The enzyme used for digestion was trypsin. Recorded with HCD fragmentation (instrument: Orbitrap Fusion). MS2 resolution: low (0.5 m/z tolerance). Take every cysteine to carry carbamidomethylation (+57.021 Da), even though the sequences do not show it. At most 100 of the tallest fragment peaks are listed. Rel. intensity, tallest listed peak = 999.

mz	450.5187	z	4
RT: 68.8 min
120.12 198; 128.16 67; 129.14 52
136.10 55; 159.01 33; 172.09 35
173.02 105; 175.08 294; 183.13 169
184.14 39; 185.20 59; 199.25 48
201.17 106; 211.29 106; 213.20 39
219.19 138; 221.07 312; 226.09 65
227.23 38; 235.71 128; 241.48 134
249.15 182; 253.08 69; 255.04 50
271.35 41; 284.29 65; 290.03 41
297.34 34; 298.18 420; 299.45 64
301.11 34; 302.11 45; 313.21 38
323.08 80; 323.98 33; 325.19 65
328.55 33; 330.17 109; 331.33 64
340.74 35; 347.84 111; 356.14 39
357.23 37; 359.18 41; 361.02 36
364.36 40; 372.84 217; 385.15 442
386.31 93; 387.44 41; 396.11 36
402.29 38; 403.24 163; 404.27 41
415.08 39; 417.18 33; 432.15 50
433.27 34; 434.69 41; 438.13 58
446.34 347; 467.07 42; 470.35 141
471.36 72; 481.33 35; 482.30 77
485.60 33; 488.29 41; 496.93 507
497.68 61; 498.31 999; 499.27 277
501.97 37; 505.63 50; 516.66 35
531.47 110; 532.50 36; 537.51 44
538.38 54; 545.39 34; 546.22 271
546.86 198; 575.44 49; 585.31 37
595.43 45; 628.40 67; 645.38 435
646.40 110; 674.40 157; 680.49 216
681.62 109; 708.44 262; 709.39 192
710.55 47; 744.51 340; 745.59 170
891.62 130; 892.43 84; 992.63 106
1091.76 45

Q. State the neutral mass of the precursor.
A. Applying (m/z − 1.00728) × 4 yields 1798.046 Da.

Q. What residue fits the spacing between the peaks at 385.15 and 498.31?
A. gap=113.16; residue=leucine or isoleucine (L/I); residue mass=113.08

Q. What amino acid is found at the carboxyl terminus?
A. Arginine, written R.

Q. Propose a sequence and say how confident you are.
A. LRDIPIVTFVNKLDR (0.99)

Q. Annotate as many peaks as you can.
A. y1 at 175.08 | y3 at 403.24 | y4 at 531.47 | y5 at 645.38 | y6 at 744.51 | y6++ at 372.84 | y8 at 992.63 | y8++ at 496.93 | y9 at 1091.76 | y9++ at 546.22 | b3 at 385.15 | b4 at 498.31 | b5 at 595.43 | b6 at 708.44 | b4-NH3 at 481.33 | a4 at 470.35 | a6 at 680.49 | b5++ or y7+++ at 298.18 | imm(F) at 120.12 | b3 iso1 at 386.31 | b4 iso1 at 499.27 | y4 iso1 at 532.50 | y5 iso1 at 646.40 | y6 iso1 at 745.59

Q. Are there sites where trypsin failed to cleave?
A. 2 missed: after R2 and K12.